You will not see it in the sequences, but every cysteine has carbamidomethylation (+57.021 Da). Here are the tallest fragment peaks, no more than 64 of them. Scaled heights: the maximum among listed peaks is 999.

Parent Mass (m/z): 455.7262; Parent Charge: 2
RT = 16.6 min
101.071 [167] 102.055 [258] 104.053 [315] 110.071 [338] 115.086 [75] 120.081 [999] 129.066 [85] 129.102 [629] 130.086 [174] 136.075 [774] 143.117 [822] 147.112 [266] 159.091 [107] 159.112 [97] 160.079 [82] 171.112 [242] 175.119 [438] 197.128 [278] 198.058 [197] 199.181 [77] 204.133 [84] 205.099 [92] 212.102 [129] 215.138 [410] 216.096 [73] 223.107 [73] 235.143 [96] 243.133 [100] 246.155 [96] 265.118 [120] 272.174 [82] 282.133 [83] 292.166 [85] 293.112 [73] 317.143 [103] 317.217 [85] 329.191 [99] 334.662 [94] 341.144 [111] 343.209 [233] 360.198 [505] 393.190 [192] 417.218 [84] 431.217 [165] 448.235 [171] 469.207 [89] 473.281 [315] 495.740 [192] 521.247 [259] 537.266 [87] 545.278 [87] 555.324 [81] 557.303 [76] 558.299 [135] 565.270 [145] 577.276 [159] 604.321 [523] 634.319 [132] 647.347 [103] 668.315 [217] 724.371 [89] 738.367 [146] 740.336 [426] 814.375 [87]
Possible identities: {"ELFQM[Oxidation]AR": "98%"}
Molecular formula: C39H63N11O12S; Theoretical neutral mass: 909.4378 Da; Precursor mass error: +0.0 ppm; Intensity explained: 32%; Bond coverage: 5 of 6; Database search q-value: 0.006; Order not shown by the fragments: E1-L2
Fragment ions:
101.071 [167](Imm-Q) 102.055 [258](a1) 104.053 [315](Imm-M) 110.071 [338](unknown) 115.086 [75](unknown) 120.081 [999](Imm-F) 129.066 [85](unknown) 129.102 [629](unknown) 130.086 [174](unknown) 136.075 [774](unknown) 143.117 [822](unknown) 147.112 [266](unknown) 159.091 [107](unknown) 159.112 [97](unknown) 160.079 [82](unknown) 171.112 [242](unknown) 175.119 [438](y1) 197.128 [278](unknown) 198.058 [197](unknown) 199.181 [77](unknown) 204.133 [84](unknown) 205.099 [92](unknown) 212.102 [129](unknown) 215.138 [410](a2) 216.096 [73](unknown) 223.107 [73](unknown) 235.143 [96](unknown) 243.133 [100](b2) 246.155 [96](y2) 265.118 [120](unknown) 272.174 [82](unknown) 282.133 [83](unknown) 292.166 [85](unknown) 293.112 [73](unknown) 317.143 [103](unknown) 317.217 [85](unknown) 329.191 [99](y3-CH4SO) 334.662 [94](y5 2+) 341.144 [111](unknown) 343.209 [233](unknown) 360.198 [505](unknown) 393.190 [192](y3) 417.218 [84](unknown) 431.217 [165](unknown) 448.235 [171](unknown) 469.207 [89](unknown) 473.281 [315](unknown) 495.740 [192](unknown) 521.247 [259](y4) 537.266 [87](unknown) 545.278 [87](unknown) 555.324 [81](unknown) 557.303 [76](unknown) 558.299 [135](unknown) 565.270 [145](unknown) 577.276 [159](unknown) 604.321 [523](y5-CH4SO) 634.319 [132](unknown) 647.347 [103](unknown) 668.315 [217](y5) 724.371 [89](unknown) 738.367 [146](unknown) 740.336 [426](unknown) 814.375 [87](unknown)

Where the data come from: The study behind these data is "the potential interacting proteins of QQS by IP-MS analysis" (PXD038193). The sample originates from Arabidopsis thaliana. Anthers at flower stages 12-15 were collected; proteins were immunoprecipitated via the FLAG or GFP tag and analysed by LC-MS/MS on an LTQ instrument. Sample conditions: material: anthers; time: flower stage 12-15; genotype: QQS overexpression (35S:QQS-GFP); extract: anti-GFP immunoprecipitation. Proteolysis: trypsin. MS2 spectra: HCD, acquired on LTQ.